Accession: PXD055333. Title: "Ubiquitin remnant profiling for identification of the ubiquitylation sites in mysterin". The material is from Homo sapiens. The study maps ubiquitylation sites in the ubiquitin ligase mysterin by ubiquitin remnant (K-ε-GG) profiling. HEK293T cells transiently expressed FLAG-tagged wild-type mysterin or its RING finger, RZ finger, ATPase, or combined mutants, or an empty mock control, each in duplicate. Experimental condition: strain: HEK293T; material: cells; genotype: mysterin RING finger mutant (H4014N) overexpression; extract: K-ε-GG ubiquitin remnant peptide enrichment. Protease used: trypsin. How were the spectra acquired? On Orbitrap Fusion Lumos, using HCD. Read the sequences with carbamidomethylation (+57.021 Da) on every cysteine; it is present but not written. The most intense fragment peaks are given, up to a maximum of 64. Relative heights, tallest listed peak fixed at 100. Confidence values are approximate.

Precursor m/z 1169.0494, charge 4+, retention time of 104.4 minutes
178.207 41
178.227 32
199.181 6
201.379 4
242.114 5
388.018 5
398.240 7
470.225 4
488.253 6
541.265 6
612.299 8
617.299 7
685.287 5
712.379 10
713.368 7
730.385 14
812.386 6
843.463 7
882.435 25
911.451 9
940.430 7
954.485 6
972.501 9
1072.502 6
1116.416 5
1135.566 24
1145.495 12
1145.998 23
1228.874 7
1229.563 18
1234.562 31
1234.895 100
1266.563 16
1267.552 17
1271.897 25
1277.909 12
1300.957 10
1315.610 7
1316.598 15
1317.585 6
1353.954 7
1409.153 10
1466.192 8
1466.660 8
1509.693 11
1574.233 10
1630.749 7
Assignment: LLCETLLEPGCQLESLWVK[GG]SCSFTAACCSHFSSVLAQNR (confidence 60%)
Neutral mass: 4672.168 Da
Annotation:
178.207 41 unknown
178.227 32 unknown
199.181 6 a2
201.379 4 unknown
242.114 5 unknown
388.018 5 unknown
398.240 7 unknown
470.225 4 unknown
488.253 6 y4
541.265 6 unknown
612.299 8 unknown
617.299 7 b5
685.287 5 unknown
712.379 10 b6-H2O
713.368 7 unknown
730.385 14 b6
812.386 6 unknown
843.463 7 b7
882.435 25 unknown
911.451 9 unknown
940.430 7 unknown
954.485 6 b8-H2O
972.501 9 b8
1072.502 6 y36^4
1116.416 5 unknown
1135.566 24 unknown
1145.495 12 y20^2
1145.998 23 y20^2 isotope
1228.874 7 unknown
1229.563 18 unknown
1234.562 31 y31^3
1234.895 100 y31^3 isotope
1266.563 16 y21^2
1267.552 17 unknown
1271.897 25 unknown
1277.909 12 unknown
1300.957 10 unknown
1315.610 7 unknown
1316.598 15 unknown
1317.585 6 unknown
1353.954 7 unknown
1409.153 10 y23^2
1466.192 8 unknown
1466.660 8 unknown
1509.693 11 unknown
1574.233 10 unknown
1630.749 7 unknown